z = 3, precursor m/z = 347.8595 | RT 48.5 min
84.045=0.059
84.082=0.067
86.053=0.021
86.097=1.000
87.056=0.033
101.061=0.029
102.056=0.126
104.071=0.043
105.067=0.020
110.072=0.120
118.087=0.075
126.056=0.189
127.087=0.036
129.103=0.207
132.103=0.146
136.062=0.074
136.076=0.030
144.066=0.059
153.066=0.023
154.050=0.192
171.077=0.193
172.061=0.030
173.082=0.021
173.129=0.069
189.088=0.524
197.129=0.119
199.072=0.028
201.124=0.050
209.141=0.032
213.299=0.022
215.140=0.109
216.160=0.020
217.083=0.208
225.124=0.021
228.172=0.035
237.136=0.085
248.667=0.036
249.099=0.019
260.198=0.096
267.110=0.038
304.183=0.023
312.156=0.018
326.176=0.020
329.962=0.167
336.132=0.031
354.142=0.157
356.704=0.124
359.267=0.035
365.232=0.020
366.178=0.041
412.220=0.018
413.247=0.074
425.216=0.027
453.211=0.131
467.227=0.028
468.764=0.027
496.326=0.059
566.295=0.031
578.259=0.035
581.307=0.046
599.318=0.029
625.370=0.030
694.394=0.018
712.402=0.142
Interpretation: SELSEHVKL
Confidence: near certain
Not ruled out: nothing close
Calculated mass: 1040.5502 Da
Error: +6.2 ppm
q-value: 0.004
Order taken from the database: S1-E2
Annotated peaks:
84.045=0.059 = imm E-H2O
84.082=0.067 = imm K-NH3
86.053=0.021 = ?
86.097=1.000 = imm L/I
87.056=0.033 = ?
101.061=0.029 = ?
102.056=0.126 = imm E
104.071=0.043 = ?
105.067=0.020 = ?
110.072=0.120 = imm H
118.087=0.075 = ?
126.056=0.189 = ?
127.087=0.036 = ?
129.103=0.207 = ?
132.103=0.146 = y1
136.062=0.074 = ?
136.076=0.030 = ?
144.066=0.059 = ?
153.066=0.023 = ?
154.050=0.192 = ?
171.077=0.193 = ?
172.061=0.030 = ?
173.082=0.021 = ?
173.129=0.069 = int LS-CO
189.088=0.524 = a2
197.129=0.119 = ?
199.072=0.028 = b2-H2O
201.124=0.050 = int LS
209.141=0.032 = int HV-CO
213.299=0.022 = ?
215.140=0.109 = ?
216.160=0.020 = ?
217.083=0.208 = b2
225.124=0.021 = ?
228.172=0.035 = int VK
237.136=0.085 = int HV
248.667=0.036 = y4 2+
249.099=0.019 = int EH-H2O
260.198=0.096 = y2
267.110=0.038 = int EH
304.183=0.023 = y5-H2O 2+
312.156=0.018 = b3-H2O
326.176=0.020 = ?
329.962=0.167 = ?
336.132=0.031 = int SEH-H2O
354.142=0.157 = int SEH
356.704=0.124 = y6 2+
359.267=0.035 = y3
365.232=0.020 = int HVK
366.178=0.041 = int EHV
412.220=0.018 = ?
413.247=0.074 = y7 2+
425.216=0.027 = ?
453.211=0.131 = int SEHV
467.227=0.028 = int LSEH
468.764=0.027 = y8-H2O 2+
496.326=0.059 = y4
566.295=0.031 = ?
578.259=0.035 = ?
581.307=0.046 = ?
599.318=0.029 = ?
625.370=0.030 = y5
694.394=0.018 = y6-H2O
712.402=0.142 = y6

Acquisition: The specimen is from Homo sapiens. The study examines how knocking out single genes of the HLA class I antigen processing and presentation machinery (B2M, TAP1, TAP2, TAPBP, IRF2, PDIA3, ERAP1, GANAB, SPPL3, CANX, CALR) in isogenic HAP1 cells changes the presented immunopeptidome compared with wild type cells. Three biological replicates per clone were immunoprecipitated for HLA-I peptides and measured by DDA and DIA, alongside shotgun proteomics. Conditions of this sample: strain: HAP1; material: cultured cells; extract: HLA class I immunopeptides (W6/32 immunoprecipitation). Sample preparation did not include digestion with a protease. The mass spectrometer used was Q Exactive HF, with HCD as the fragmentation method.